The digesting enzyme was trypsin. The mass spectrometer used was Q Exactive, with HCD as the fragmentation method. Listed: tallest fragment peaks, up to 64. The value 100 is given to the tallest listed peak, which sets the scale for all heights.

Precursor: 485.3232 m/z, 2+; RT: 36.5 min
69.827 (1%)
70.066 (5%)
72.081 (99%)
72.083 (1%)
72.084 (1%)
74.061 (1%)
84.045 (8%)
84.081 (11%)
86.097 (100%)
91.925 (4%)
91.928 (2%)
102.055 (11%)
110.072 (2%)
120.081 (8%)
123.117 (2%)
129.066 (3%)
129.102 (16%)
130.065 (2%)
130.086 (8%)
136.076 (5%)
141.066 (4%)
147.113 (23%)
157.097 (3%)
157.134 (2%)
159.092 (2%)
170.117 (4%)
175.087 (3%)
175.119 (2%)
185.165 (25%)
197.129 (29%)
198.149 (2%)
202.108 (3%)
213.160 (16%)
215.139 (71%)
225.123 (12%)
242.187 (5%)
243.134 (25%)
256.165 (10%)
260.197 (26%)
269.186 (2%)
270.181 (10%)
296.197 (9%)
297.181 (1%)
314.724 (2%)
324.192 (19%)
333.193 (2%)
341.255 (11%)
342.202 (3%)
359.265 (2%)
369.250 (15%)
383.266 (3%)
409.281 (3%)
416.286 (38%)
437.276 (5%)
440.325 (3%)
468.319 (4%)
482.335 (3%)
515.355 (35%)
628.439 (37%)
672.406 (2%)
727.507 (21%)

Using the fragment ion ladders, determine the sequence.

In neutral form, the 2+ precursor at m/z 485.3232 has a mass of 968.632 Da.

Stepping through the y ions from the C-terminus, beginning from water plus a proton (19.018):
y1 147.113: +128.095 = K
y2 260.197: +113.084 = L/I
y3 359.265: +99.068 = V
y4 416.286: +57.021 = G
y5 515.355: +99.069 = V
y6 628.439: +113.084 = L/I
y7 727.507: +99.068 = V
From the last y ion to the intact peptide (MH+): 242.13 = a gap that may be E + L/I, or K + N (this step gives no order)

b series, N-terminal end first, starting from the mass of a proton (1.007):
b2 243.134: +242.127 = a gap that may be E + L/I, or K + N (this step gives no order)
b3 342.202: +99.068 = V

Sequence with mass gaps: [242.127 Da]VLVGVLK. Read L as L or I.

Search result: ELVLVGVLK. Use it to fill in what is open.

242.127 = EL (calculated 242.127)
Whole peptide: calculated 968.627 Da, measured 968.632.

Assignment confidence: 0.99
Identified fragments:
| m/z | ion |
|---|---|
| 86.097 | imm. L/I |
| 72.081 | imm. V |
| 215.139 | a2 |
| 416.286 | y4 |
| 628.439 | y6 |
| 515.355 | y5 |
| 260.197 | y2 |
| 243.134 | b2 |
| 185.165 | internal LV-CO |
| 147.113 | y1 |
| 727.507 | y7 |
| 324.192 | b3-H2O |
| 129.102 | y1-H2O |
| 213.160 | internal LV |
| 369.250 | internal VLVG |
| 225.123 | b2-H2O |
| 84.081 | imm. K-NH3 |
| 341.255 | y3-H2O |
| 102.055 | a1 |
| 270.181 | internal LVG |
| 256.165 | internal VGV |
| 130.086 | y1-NH3 |
| 84.045 | imm. E-H2O |
| 242.187 | y2-H2O |
| 437.276 | b4-H2O |
| 342.202 | b3 |
| 157.097 | internal VG |
| 359.265 | y3 |
| 314.724 | y6 2+ |